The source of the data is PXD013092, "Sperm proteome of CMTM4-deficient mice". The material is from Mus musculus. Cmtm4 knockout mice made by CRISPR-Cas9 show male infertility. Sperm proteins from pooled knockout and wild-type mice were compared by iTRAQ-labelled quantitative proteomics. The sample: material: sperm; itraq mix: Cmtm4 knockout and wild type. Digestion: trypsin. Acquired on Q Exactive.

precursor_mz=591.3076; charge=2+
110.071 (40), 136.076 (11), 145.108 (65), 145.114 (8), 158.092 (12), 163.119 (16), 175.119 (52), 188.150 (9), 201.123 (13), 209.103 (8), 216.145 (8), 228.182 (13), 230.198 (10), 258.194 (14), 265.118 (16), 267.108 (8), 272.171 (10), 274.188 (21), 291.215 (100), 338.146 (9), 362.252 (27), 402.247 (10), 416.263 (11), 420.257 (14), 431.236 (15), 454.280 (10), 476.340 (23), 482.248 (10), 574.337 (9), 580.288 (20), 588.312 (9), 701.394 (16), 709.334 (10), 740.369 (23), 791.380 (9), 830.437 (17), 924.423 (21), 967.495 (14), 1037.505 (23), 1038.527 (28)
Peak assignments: 145.108 [whole tag] | 230.198 [a1] | 258.194 [b1] | 274.188 [y1-NH3] | 291.215 [y1] | 402.247 [y2-H2O] | 420.257 [y2] | 580.288 [y3] | 709.334 [y4] | 924.423 [y6]
Suggested sequence: [+144.1021]-LSQEC[+57.0215]EK[+144.1021]
Confidence: almost certain
Mods: an iTRAQ 4-plex tag on the N-terminus, carbamidomethylation on C5 and an iTRAQ 4-plex tag on K7; Elemental formula: C43[13C]6H84N12[15N]2O17S; Error: +0.4 ppm; Backbone bonds with an ion: 5 of 6; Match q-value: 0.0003; Source protein: Heat shock 70 kDa protein 4 (Hspa4, Q61316); Measured neutral mass: 1180.601 Da; Order taken from the database: S2-Q3